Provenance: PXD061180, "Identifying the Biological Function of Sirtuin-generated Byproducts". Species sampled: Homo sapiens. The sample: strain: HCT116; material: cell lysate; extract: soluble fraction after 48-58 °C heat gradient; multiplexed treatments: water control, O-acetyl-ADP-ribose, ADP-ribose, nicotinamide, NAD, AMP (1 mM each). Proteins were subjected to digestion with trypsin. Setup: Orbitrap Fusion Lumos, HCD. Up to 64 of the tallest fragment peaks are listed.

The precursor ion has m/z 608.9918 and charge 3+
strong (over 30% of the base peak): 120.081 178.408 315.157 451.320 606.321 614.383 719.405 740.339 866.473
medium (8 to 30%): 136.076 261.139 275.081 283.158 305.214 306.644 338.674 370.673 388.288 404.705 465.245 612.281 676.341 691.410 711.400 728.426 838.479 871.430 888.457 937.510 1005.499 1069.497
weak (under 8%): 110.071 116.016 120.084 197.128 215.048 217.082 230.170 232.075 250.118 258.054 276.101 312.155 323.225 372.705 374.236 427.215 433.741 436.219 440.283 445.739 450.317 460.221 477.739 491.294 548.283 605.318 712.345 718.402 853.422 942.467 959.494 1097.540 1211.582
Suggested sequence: [TMTpro]-WDLFAC[Carbamidomethyl]NYK[TMTpro], very strong, 99%
Precursor mass error: +0.5 ppm; Backbone bonds with an ion: 8 of 8; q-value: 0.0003; Protein: Cohesin subunit SA-2 (STAG2, Q8N3U4); Observed mass: 1823.954 Da
Annotation: 451.32: y1, 614.38: y2, 728.43: y3, 888.46: y4, 959.49: y5, 491.29: b1, 606.32: b2, 719.41: b3, 866.47: b4, 937.51: b5, 1097.54: b6, 1211.58: b7, 711.40: y3-NH3, 871.43: y4-NH3, 436.22: y4-NH3++, 942.47: y5-NH3, 691.41: a3, 838.48: a4, 232.08: int. AC[Carbamidomethyl], 275.08: int. C[Carbamidomethyl]N, 120.08: imm(F), 136.08: imm(Y), 305.21: whole tag